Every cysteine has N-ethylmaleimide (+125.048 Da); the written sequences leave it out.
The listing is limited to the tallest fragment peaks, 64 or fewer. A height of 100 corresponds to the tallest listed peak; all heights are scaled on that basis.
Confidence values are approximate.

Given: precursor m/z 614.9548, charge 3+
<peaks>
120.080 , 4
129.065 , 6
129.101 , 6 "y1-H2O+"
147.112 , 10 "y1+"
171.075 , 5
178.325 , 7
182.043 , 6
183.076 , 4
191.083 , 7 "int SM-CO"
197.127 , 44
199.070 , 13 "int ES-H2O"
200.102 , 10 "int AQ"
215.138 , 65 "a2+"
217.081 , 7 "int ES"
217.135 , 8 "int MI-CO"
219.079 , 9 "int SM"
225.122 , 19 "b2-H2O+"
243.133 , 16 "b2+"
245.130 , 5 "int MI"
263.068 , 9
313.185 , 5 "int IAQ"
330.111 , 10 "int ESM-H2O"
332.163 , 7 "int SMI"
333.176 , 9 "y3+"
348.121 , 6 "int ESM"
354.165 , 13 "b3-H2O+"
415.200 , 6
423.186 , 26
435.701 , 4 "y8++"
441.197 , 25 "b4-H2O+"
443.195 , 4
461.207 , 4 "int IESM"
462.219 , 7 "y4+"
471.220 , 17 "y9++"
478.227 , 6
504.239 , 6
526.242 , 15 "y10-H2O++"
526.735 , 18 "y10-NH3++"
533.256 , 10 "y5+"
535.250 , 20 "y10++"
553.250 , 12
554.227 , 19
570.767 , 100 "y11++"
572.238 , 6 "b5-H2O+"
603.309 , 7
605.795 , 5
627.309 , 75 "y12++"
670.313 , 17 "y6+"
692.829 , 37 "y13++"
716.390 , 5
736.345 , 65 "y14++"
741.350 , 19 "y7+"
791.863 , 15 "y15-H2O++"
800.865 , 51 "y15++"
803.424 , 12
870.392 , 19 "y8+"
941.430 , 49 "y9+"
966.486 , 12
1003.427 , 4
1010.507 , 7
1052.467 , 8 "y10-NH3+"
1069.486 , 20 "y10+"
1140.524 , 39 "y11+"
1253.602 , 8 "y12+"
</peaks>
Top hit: EIESMIAQAEAHAEADK (99%)
Calculated monoisotopic mass: 1841.8465 Da | Mass error: -2.2 ppm | Bond coverage: 14 of 16 | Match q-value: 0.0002 | Observed mass: 1841.843 Da

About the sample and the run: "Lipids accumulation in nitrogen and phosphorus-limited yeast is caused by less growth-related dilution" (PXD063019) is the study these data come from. Organisms in this study: Yarrowia lipolytica and Rhodotorula toruloides. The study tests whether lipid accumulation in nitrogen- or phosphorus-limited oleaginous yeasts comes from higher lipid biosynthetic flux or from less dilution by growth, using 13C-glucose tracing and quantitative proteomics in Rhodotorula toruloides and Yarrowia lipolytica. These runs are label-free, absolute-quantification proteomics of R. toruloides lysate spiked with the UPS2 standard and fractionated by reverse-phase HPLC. Recorded for this sample: strain: IFO0880; material: cells; method: label-free data-dependent acquisition, Orbitrap Fusion Lumos. Digestion of the proteins employed trypsin. Fragmentation was done with HCD.